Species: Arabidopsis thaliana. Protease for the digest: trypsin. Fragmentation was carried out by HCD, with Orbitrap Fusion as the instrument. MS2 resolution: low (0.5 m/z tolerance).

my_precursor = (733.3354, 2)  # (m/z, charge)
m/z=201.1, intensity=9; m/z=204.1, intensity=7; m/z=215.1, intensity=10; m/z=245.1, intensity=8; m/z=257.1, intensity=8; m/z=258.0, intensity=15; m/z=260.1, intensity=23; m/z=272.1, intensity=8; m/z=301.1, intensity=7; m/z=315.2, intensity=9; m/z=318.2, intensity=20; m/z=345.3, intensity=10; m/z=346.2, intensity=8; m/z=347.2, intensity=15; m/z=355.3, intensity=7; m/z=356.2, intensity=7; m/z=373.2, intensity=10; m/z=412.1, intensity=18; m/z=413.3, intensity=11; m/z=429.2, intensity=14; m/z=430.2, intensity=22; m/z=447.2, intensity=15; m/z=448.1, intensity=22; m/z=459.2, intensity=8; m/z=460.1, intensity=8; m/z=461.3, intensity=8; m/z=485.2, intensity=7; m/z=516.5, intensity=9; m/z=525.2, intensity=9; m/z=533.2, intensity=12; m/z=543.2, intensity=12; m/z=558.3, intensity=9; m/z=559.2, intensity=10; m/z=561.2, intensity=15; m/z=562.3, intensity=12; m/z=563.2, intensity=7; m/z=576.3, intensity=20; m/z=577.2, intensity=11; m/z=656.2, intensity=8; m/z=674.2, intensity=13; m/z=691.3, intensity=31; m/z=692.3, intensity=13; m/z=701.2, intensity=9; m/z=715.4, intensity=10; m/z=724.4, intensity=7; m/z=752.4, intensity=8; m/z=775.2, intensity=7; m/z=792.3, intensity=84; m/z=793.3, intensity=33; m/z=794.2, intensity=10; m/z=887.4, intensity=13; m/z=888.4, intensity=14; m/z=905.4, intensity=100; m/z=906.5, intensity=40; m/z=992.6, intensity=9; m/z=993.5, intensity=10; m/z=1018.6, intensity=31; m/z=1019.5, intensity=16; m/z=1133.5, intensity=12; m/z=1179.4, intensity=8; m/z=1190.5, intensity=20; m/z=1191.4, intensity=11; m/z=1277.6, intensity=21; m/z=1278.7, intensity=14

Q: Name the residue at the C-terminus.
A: K (lysine).

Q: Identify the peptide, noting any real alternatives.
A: TSSGDILTDEENGK (99%)

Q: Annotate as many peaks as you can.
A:
mz,ion
905.4,y8
792.3,y7
906.5,y8 iso1
793.3,y7 iso1
1018.6,y9
691.3,y6
430.2,b5-H2O or y4-NH3
448.1,b5
1277.6,y12
318.2,y3
1190.5,y11
576.3,y5
258.0,b3-H2O
561.2,b6
447.2,y4
888.4,y8-NH3
429.2,y4-H2O
1278.7,y12 iso1
692.3,y6 iso1
887.4,y8-H2O
533.2,a6
543.2,b6-H2O
1133.5,y10
1191.4,y11 iso1
559.2,y5-NH3
315.2,b4-H2O
558.3,y5-H2O or y10-H2O 2+
656.2,b7-H2O
301.1,y3-NH3
724.4,parent-H2O 2+
204.1,y2

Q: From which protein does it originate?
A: Protease Do-like 5, chloroplastic (DEGP5, Q9SEL7), residues 113 to 126 (shared; other genes: 4).

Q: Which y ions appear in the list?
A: y2, y3, y4, y5, y6, y7, y8, y9, y10, y11 and y12.

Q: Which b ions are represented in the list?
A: b5 and b6.

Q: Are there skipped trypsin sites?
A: Missed cleavages: none.